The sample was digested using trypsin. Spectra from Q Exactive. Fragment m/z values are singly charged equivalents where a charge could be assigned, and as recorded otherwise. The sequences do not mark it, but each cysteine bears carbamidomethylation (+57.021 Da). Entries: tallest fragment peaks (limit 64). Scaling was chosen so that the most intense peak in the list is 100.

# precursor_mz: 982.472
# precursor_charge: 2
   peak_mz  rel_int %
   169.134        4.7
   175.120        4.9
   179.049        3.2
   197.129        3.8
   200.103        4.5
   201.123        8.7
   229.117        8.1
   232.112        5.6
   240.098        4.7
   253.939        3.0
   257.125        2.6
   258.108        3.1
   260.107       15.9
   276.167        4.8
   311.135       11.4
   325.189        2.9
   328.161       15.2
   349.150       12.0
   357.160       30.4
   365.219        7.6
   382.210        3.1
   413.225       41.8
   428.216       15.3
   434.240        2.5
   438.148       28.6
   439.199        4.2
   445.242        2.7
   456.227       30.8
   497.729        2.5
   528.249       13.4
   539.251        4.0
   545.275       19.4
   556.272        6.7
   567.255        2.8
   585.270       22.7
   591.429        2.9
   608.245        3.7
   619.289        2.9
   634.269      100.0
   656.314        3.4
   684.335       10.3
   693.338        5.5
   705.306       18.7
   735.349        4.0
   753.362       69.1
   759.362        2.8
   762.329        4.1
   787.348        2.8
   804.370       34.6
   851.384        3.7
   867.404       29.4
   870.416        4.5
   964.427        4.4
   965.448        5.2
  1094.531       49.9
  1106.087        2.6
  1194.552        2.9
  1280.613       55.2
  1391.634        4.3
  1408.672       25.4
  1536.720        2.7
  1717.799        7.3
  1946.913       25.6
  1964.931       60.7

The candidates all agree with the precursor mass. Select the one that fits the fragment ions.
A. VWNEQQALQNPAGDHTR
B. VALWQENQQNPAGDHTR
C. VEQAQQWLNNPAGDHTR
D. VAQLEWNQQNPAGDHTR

C, that is, VEQAQQWLNNPAGDHTR.

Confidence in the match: 99%
Fragment matches: [(175.12, "y1"), (200.10, "int. QA"), (201.12, "a2"), (229.12, "b2"), (240.10, "int. EQ-H2O"), (257.13, "int. QQ"), (258.11, "int. EQ"), (276.17, "y2"), (328.16, "int. QAQ"), (413.23, "y3"), (428.22, "b4"), (528.25, "y4"), (539.25, "b5-NH3"), (556.27, "b5"), (567.26, "y5-H2O"), (585.27, "y5"), (656.31, "y6"), (684.34, "b6"), (735.35, "y7-H2O"), (753.36, "y7"), (867.40, "y8"), (870.42, "b7"), (964.43, "y9-NH3"), (1094.53, "y10"), (1194.55, "b10-NH3"), (1280.61, "y11"), (1391.63, "y12-NH3"), (1408.67, "y12"), (1536.72, "y13"), (1717.80, "y15-H2O")]